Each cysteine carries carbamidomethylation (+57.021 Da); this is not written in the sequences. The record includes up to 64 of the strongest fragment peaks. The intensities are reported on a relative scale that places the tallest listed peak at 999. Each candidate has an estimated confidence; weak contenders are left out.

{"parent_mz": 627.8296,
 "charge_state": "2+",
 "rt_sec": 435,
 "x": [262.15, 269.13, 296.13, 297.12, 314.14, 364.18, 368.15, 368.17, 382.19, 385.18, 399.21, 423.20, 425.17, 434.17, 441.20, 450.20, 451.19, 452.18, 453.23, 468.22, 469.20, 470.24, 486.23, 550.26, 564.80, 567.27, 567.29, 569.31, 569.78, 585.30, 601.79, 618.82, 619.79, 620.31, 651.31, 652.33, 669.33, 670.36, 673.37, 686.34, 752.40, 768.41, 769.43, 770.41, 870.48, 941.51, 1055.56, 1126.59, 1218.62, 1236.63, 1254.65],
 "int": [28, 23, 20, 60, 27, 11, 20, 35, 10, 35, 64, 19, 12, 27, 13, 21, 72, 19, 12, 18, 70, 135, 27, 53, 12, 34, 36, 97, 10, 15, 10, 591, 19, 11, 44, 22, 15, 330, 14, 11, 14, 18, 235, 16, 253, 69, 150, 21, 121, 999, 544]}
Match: QANATVTVAHSR [99%]
Molecular formula: C51H87N19O18
Precursor error: -2.4 ppm
Bonds covered: 10 of 11
From protein: Bifunctional protein FolD (folD, B2UM17)
Protein positions: 181-192
Taxon: Akkermansia muciniphila
Precursor neutral mass: 1253.645 Da
Residues whose order the peaks leave open: S11-R12
Identified fragments: 262.15 y2, 296.13 b3-H2O, 297.12 b3-NH3, 314.14 b3, 368.15 b4-NH3, 382.19 y3-NH3, 385.18 b4, 399.21 y3, 453.23 y4-NH3, 468.22 b5-H2O, 469.20 b5-NH3, 470.24 y4, 486.23 b5, 567.29 b6-H2O, 569.31 y5, 585.30 b6, 618.82 p-H2O++, 669.33 b7-NH3, 670.36 y6, 686.34 b7, 752.40 y7-NH3, 769.43 y7, 870.48 y8, 941.51 y9, 1055.56 y10, 1126.59 y11, 1254.65 p

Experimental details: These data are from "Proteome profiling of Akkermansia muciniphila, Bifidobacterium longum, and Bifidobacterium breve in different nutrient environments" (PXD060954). Sample source (organism): Akkermansia muciniphila ATCC BAA-835. Recorded for this sample: strain: ATCC BAA-835; treatment: monoculture; medium: BHI base medium; material: cell pellet; time: 24 h. The enzyme used for digestion was trypsin. Instrument | timsTOF Pro.